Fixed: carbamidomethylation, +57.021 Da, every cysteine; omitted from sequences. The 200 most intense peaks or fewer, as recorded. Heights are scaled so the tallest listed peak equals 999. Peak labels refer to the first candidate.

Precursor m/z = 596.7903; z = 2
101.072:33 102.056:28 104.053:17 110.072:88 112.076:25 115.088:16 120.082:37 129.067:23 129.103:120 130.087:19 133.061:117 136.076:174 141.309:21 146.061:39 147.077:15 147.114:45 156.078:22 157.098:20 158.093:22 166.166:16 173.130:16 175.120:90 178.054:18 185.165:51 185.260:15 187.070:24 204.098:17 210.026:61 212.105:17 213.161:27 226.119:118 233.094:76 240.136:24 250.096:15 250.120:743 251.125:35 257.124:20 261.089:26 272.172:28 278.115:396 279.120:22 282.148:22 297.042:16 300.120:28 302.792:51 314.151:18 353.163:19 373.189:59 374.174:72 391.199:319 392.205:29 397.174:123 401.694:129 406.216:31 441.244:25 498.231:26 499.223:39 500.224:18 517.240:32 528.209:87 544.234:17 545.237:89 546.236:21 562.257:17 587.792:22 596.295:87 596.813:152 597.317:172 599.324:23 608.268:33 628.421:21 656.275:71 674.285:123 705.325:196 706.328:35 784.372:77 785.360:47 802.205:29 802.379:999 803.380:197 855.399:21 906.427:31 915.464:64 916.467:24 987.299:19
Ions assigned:
147.114,y1
406.216,y3
608.268,y5
705.325,y6
353.163,y6²⁺
802.379,y7
401.694,y7²⁺
915.464,y8
278.115,b2
391.199,b3
129.103,y1-H2O
130.087,y1-NH3
784.372,y7-H2O
785.360,y7-NH3
261.089,b2-NH3
373.189,b3-H2O
374.174,b3-NH3
250.120,a2
282.148,PPS internal
300.120,PSD internal
397.174,PPSD internal
656.275,PPSDMQ internal
101.072,Q immonium
104.053,M immonium
136.076,Y immonium
251.125,a2 M+1
279.120,b2 M+1
392.205,b3 M+1
706.328,y6 M+1
803.380,y7 M+1
916.467,y8 M+1
Call: NYIPPSDMQK - 0.99
Mods: none; Monoisotopic mass: 1191.5594 Da; Error: +5.6 ppm; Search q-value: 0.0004; Measured neutral mass: 1191.566 Da; Stretches of unproven order: N1-Y2, S6-D7, M8-Q9

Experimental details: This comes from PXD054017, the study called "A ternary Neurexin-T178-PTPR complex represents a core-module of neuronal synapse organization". Organisms in this study: Mus musculus and Rattus norvegicus. The peptides result from digestion with trypsin. The peptide ions were fragmented by HCD.